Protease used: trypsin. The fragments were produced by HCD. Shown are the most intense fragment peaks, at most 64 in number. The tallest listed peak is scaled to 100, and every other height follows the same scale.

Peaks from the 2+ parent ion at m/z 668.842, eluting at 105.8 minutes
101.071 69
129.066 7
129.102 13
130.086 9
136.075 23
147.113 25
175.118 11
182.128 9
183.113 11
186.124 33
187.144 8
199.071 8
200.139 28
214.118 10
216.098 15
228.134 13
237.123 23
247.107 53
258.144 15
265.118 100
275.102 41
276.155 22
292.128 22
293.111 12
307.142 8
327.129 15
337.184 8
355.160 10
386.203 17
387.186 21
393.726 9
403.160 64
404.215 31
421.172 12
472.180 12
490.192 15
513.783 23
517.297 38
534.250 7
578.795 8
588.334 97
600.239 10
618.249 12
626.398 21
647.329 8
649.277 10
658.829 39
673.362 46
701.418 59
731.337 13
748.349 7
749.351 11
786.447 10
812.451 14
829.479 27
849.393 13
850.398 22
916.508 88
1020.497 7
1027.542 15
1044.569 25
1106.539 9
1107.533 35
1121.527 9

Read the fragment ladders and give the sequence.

For precursor m/z 668.842 and charge 2+: neutral mass 1335.669 Da.

y ladder, starting at 19.018 for water plus a proton, read from the C-terminus:
y1 147.113: +128.095 = K
y2 276.155: +129.042 = E
y3 404.215: +128.060 = Q
y4 517.297: +113.082 = L/I
y5 588.334: +71.037 = A
y6 701.418: +113.084 = L/I
y7 829.479: +128.061 = Q
y8 916.508: +87.029 = S
y9 1044.569: +128.061 = Q
Interval from the last y ion to the full peptide (MH+): 292.11 = possibly E + Y

b-ion ladder, read starting at the N-terminus, from a single proton (1.007):
b2 293.111: +292.104 = possibly E + Y
b3 421.172: +128.061 = Q
b? 749.351: +328.179 = an open gap

Partial sequence: [gap 292.104]QSQLALQEK. Read L as L or I.

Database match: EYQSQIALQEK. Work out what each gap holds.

292.104 = EY (calculated 292.106)
Peptide mass: 1335.667 Da (calculated).

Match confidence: secure, 99%
Peak annotations:
- 147.113: y1
- 276.155: y2
- 404.215: y3
- 517.297: y4
- 588.334: y5
- 701.418: y6
- 829.479: y7
- 916.508: y8
- 1044.569: y9
- 293.111: b2
- 421.172: b3
- 749.351: b6
- 129.102: y1-H2O
- 130.086: y1-NH3
- 258.144: y2-H2O
- 386.203: y3-H2O
- 387.186: y3-NH3
- 812.451: y7-NH3
- 1027.542: y9-NH3
- 513.783: y9-H2O(2+)
- 275.102: b2-H2O
- 403.160: b3-H2O
- 490.192: b4-H2O
- 618.249: b5-H2O
- 731.337: b6-H2O
- 265.118: a2
- 216.098: int. QS
- 292.128: int. YQ
- 101.071: Imm-Q
- 136.075: Imm-Y